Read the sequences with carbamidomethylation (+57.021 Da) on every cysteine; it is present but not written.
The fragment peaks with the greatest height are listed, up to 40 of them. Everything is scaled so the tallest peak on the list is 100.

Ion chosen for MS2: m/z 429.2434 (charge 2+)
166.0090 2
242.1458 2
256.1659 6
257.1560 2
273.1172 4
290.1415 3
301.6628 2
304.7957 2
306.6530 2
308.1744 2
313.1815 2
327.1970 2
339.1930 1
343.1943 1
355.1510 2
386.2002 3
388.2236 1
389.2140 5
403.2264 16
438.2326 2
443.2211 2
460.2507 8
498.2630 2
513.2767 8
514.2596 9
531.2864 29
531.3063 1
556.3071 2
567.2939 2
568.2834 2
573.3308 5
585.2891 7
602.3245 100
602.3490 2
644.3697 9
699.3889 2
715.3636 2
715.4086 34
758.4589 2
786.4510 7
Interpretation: AALAQIDR
Reliability: 99%
Mods: none
Molecular formula: C36H64N12O12
Calculated monoisotopic mass: 856.4767 Da
Error: -5.1 ppm
Order taken from the database: D7-R8
Fragment assignments: [(602.3245, "y5"), (715.4086, "y6"), (531.2864, "y4"), (403.2264, "y3"), (514.2596, "y4-17"), (513.2767, "y4-18"), (585.2891, "y5-17"), (786.4510, "y7"), (256.1659, "b3"), (273.1172, "y2-17"), (386.2002, "y3-17"), (290.1415, "y2"), (438.2326, "b5-17"), (327.1970, "b4"), (301.6628, "y5^2")]

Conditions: The specimen is from Caulobacter vibrioides NA1000. Protein digestion was performed with trypsin. Tandem mass spectra were obtained on timsTOF Pro.